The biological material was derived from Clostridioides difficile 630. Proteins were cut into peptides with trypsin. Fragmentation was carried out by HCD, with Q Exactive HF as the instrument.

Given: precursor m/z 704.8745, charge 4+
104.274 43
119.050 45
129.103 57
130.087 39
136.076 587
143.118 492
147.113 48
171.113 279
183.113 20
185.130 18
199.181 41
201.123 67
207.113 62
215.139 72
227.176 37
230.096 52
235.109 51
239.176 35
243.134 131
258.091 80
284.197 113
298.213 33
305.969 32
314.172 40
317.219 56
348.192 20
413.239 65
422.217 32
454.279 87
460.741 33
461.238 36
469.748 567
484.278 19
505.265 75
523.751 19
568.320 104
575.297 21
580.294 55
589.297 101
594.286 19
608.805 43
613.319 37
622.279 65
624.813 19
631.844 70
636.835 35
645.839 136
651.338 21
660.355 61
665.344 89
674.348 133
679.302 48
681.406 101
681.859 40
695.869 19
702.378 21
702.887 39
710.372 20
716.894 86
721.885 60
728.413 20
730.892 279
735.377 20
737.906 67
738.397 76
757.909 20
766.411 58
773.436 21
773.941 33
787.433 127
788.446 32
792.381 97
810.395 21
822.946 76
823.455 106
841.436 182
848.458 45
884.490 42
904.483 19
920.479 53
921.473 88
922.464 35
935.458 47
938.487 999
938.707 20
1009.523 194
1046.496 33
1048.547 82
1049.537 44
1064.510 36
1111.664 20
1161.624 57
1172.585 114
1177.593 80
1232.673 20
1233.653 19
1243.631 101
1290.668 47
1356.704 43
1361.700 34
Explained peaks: {"147.113": "y1 +K", "317.219": "y3 +GL", "454.279": "y4 +H", "568.320": "y5 +N", "681.406": "y6 +I", "841.436": "y7 +C[Carbamidomethyl]", "938.487": "y8 +P", "469.748": "y8++", "1009.523": "y9 +A", "505.265": "y9++", "1172.585": "y10 +Y", "1243.631": "y11 +A", "1356.704": "y12 +I", "171.113": "b2 +AV", "284.197": "b3 +L", "413.239": "b4 +E", "484.278": "b5 +A", "613.319": "b6 +E", "674.348": "b13++", "730.892": "b14++ +I", "787.433": "b15++ +I", "822.946": "b16++ +A", "904.483": "b17++ +Y", "129.103": "y1-H2O", "130.087": "y1-NH3", "921.473": "y8-NH3", "461.238": "y8-NH3++", "608.805": "b12-H2O++", "665.344": "b13-H2O++", "721.885": "b14-H2O++", "143.118": "a2", "183.113": "SL-H2O internal", "185.130": "IA internal", "199.181": "LI-CO internal", "201.123": "SL internal", "207.113": "AY-CO internal", "215.139": "LE-CO internal", "227.176": "LI internal", "230.096": "PC[Carbamidomethyl]-CO internal", "235.109": "AY internal", "243.134": "LE internal", "258.091": "PC[Carbamidomethyl] internal", "298.213": "IIA internal", "314.172": "LEA internal", "348.192": "IAY internal", "422.217": "INHG internal", "622.279": "PC[Carbamidomethyl]INH internal", "679.302": "PC[Carbamidomethyl]INHG internal", "136.076": "immonium Y", "823.455": "b16++ iso1"}
Putative IDs:
1. AVLEAEKHDGPSLIIAYAPC[Carbamidomethyl]INHGLK - 50%
2. AVIEAEKHDGPSLIIAYAPC[Carbamidomethyl]INHGLK - 50%